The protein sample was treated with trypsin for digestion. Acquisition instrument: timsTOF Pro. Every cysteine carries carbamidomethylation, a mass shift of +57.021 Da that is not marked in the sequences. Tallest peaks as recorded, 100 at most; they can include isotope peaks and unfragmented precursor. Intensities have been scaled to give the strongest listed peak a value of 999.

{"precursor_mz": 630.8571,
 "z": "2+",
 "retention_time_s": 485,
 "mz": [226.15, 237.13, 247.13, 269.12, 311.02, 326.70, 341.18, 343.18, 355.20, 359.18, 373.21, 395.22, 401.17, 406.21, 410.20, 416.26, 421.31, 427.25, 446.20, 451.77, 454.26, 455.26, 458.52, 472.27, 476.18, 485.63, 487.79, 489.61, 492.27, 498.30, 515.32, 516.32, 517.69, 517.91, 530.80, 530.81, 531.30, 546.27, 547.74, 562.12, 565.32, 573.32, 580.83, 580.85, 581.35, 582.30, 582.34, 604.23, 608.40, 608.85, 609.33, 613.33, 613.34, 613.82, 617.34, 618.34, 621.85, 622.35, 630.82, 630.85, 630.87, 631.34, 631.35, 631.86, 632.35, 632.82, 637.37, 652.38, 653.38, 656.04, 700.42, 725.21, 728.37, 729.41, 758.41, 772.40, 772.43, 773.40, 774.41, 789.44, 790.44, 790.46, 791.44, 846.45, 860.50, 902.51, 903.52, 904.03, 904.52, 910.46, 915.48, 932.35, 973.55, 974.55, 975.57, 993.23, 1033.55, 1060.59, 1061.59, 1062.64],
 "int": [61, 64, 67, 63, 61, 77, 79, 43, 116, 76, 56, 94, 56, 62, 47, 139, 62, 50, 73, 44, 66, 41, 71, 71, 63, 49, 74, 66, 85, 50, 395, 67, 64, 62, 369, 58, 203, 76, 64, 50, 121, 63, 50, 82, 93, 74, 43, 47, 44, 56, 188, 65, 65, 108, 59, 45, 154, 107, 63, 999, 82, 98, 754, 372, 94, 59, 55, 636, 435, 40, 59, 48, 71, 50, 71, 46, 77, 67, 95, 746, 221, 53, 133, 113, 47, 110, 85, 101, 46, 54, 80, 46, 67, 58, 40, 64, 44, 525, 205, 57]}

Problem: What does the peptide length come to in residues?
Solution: Peptide length = 11 residues.

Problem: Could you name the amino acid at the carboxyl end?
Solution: Arginine, R.

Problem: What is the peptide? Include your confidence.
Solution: TVSALHHVLQR
Probability: 99%
Alternative assignments: nothing close

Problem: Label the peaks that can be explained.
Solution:
  630.85 prec^2+
  631.35 prec^2+ iso1
  789.44 y6
  652.38 y5
  1060.59 y9
  653.38 y5 iso1
  515.32 y4
  631.86 prec^2+ iso2
  790.44 y6 iso1
  1061.59 y9 iso1
  609.33 b6
  621.85 prec-H2O^2+
  416.26 y3
  791.44 y6 iso2
  902.51 y7
  622.35 prec-H2O^2+ iso1
  395.22 y6^2+
  632.35 prec^2+ iso3
  903.52 y7 iso1
  341.18 b4-H2O
  326.70 y5^2+
  772.43 y6-NH3
  472.27 b5
  728.37 b7-H2O
  516.32 y4 iso1
  973.55 y8
  454.26 b5-H2O
  237.13 internal-HV
  530.81 y9^2+
  974.55 y8 iso1
  498.30 y4-NH3
  904.52 y7 iso2
  451.77 y7^2+
  455.26 b5-H2O iso1

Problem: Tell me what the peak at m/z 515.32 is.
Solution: m/z 515.32 is labelled y4, which refers to the last 4 residues (VLQR), charge 1+.

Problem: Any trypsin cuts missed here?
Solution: Zero missed sites.

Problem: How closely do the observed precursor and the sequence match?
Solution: The computed m/z is 630.8622; the error is therefore -8.1 ppm.

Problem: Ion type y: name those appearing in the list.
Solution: y3, y4, y5, y6, y7, y8 and y9.